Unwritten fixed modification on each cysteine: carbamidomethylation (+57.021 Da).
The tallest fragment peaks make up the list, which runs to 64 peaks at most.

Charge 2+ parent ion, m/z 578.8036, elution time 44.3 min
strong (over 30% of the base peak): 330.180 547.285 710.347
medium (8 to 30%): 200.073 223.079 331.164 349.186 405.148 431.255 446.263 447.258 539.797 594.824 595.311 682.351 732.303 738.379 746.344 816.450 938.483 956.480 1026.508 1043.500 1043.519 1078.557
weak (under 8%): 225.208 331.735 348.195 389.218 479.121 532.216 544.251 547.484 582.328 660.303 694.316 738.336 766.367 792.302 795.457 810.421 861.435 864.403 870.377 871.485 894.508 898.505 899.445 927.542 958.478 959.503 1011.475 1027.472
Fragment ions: 389.218 [y4], 547.285 [y6 +SA], 710.347 [y7 +Y], 956.480 [y9 +FV], 1043.519 [y10 +S], 348.195 [b3 +ISF], 447.258 [b4 +V], 938.483 [y9-H2O], 1026.508 [y10-NH3], 330.180 [b3-H2O]
Leading candidate: ISFVYSAGANK
Conf.: very strong
Modifications: none
Chemical formula: C53H81N13O16
Monoisotopic mass: 1155.5924 Da
Mass error: +0.2 ppm
Explained intensity: 44%
Bonds covered: 6 of 10
Protein match: Outer membrane receptor proteins, mostly Fe transport (SAMN05444388_10813, A0A1M5R4S5)
Protein positions: 600-610
Organism: Flavobacterium johnsoniae
Neutral mass: 1155.593 Da

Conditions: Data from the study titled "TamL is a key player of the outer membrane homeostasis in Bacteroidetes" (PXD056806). The sample material stems from Flavobacterium johnsoniae. Recorded for this sample: medium: CYE medium. For digestion, trypsin was used. Mass spectrometer: timsTOF Pro.